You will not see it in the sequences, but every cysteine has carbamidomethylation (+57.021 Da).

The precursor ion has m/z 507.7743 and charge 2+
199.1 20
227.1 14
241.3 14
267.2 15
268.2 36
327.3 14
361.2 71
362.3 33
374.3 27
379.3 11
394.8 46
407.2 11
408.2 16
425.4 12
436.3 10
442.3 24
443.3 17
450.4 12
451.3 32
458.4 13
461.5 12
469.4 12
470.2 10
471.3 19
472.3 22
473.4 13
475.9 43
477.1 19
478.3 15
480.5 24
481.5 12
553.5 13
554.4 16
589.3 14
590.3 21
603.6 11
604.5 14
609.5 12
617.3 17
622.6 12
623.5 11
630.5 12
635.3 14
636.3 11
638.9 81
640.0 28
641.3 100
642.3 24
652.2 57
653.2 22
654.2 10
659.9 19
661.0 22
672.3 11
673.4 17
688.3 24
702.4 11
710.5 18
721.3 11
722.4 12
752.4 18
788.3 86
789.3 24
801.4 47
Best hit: LLM(ox)FPESR(+6) 0.95
Elemental formula: C39[13C]6H73N11O13S | Error: +2.9 ppm | Measured neutral mass: 1013.534 Da | Residues whose order the peaks leave open: F4-E6, S7-R8
Explained peaks:
| m/z | ion |
|---|---|
| 641.3 | y5 |
| 788.3 | y6 |
| 394.8 | y6^2 |
| 268.2 | y2 |
| 451.3 | y7^2 |
| 374.3 | b3 |
| 642.3 | y5 13C |
| 789.3 | y6 13C |
| 199.1 | a2 |
| 227.1 | b2 |

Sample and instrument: Sample from Homo sapiens. Sample details: strain: RPE-1; material: cell lysate; extract: GFP nanotrap immunoprecipitation; silac channels: GFP (light), GFP-SNX3 (medium), GFP-SNX12 (heavy). Proteins were proteolysed with trypsin. The fragmentation method was CID, and the measurements were made on LTQ Orbitrap Velos. Low-resolution MS/MS; allow 0.5 m/z on fragment masses.